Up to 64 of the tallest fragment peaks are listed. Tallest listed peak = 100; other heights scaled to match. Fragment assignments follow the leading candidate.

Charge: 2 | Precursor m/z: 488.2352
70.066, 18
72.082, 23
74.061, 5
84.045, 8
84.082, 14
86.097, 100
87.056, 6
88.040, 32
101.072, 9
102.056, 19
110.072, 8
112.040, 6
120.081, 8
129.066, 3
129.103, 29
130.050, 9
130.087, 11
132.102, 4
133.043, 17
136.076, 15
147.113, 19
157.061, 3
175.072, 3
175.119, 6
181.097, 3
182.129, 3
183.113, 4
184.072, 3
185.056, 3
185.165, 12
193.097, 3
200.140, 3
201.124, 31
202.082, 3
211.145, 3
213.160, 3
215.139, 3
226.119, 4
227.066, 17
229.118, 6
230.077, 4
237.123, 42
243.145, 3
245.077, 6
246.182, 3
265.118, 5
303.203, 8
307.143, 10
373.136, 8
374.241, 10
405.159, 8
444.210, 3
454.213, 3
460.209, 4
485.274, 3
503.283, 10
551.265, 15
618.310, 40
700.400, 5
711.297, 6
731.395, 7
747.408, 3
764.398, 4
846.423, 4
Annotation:
y1: 147.113
y2: 246.182
y3: 303.203
y4: 374.241
y5: 503.283
y6: 618.310
y7: 731.395
y8: 846.423
b1: 130.050
b2: 245.077
y1-H2O: 129.103
y1-NH3: 130.087
y5-H2O: 485.274
b2-H2O: 227.066
a1: 102.056
int AG-CO: 101.072
int AG: 129.066
int DL-CO: 201.124
int DL: 229.118
int DEAG: 373.136
V immonium: 72.082
E-H2O immonium: 84.045
K-NH3 immonium: 84.082
L/I immonium: 86.097
D immonium: 88.040
Top candidate: (+42.01)-SDLDEAGVK, 0.99
Modified residues: acetylation on the N-terminus | Chemical formula: C40H66N10O18 | Backbone bonds with an ion: 8 of 8 | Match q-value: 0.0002 | Precursor neutral mass: 974.456 Da | Order not shown by the fragments: none

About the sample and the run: Protein digestion was performed with trypsin. The mass spectrometer used for acquisition was Q Exactive.